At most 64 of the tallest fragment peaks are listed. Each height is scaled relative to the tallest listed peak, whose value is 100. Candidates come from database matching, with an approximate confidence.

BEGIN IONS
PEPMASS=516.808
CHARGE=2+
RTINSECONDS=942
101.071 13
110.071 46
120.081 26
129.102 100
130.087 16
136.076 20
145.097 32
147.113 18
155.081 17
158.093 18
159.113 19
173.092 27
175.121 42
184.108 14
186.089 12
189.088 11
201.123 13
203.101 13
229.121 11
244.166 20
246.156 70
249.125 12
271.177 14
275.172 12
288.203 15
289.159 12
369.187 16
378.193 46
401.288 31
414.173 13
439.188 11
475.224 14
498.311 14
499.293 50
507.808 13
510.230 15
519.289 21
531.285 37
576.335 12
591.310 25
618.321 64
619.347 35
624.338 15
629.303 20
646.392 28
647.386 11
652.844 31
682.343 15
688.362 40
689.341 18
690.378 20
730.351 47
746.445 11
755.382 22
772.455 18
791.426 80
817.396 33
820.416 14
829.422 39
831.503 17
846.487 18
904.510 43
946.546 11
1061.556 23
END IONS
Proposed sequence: KLTVSSELR
ID confidence: near certain, 99%
Formula: C44H81N13O15; Explained intensity: 16%; Residues the ladder does not order: S5-E7
Annotation: 175.121: y1, 288.203: y2, 591.310: y5, 690.378: y6, 791.426: y7, 904.510: y8, 158.093: y1-NH3, 271.177: y2-NH3

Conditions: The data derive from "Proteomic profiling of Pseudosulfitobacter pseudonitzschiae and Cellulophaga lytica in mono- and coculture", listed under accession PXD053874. Species in the dataset: Cellulophaga lytica and Pseudosulfitobacter pseudonitzschiae. Experimental condition: material: cells from agar colonies; medium: RMAR agar (1.2% agar). The protein sample was treated with trypsin for digestion. Spectra from Orbitrap Exploris 480, fragmentation method HCD.